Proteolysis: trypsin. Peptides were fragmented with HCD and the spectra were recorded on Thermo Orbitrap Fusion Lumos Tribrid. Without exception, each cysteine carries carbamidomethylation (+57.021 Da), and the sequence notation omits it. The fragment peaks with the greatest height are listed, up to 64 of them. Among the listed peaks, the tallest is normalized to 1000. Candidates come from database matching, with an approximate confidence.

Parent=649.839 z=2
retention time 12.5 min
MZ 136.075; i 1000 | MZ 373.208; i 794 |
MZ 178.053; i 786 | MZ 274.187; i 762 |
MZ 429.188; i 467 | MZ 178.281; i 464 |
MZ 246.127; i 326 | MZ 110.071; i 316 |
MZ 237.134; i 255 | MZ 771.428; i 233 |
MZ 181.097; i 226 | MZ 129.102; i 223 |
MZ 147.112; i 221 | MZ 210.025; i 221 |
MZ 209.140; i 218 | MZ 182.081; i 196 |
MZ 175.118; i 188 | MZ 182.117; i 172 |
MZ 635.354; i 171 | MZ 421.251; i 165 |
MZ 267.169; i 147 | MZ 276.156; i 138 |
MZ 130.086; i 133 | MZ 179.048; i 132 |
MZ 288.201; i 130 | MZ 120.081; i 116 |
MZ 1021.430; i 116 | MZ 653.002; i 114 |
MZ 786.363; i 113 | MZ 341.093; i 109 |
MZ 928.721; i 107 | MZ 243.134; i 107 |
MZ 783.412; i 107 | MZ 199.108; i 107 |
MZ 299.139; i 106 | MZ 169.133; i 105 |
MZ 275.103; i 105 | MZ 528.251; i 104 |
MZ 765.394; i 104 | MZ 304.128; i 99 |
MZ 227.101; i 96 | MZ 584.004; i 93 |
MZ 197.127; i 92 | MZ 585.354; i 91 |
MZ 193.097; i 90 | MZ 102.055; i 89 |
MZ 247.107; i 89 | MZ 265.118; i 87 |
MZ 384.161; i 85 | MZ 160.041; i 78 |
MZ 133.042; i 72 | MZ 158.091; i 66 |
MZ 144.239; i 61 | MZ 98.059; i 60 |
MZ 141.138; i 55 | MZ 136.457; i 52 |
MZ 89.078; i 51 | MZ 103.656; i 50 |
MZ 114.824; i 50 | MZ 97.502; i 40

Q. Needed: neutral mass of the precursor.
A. It comes to 1297.663 Da, via (m/z − 1.00728) × 2.

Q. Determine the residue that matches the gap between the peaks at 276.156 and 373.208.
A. They sit 97.052 apart, and that matches proline (P) (residue mass 97.053).

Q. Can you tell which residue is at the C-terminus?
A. Lysine, symbol K.

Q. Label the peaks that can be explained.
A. y(1) +K 147.112; y(2) +E 276.156; y(3) +P 373.208; y(7) 771.428; b(3) +YQH 429.188; b(4) +V 528.251; y(1)-H2O 129.102; y(1)-NH3 130.086; b(2)-NH3 275.103; imm E 102.055; imm H 110.071; imm Y 136.075

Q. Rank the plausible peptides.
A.
  YQHVLAVDPEK: 0.99

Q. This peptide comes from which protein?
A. Amyloid beta precursor like protein 2 (APLP2, Q06481), residues 511 to 521.

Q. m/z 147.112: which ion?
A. The peak at m/z 147.112 comes from y(1), that is, the last residue (K), charge 1+.

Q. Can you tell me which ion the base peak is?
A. The peak at m/z 136.075 belongs to imm Y, i.e. the immonium ion of tyrosine.

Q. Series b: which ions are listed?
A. b3 and b4.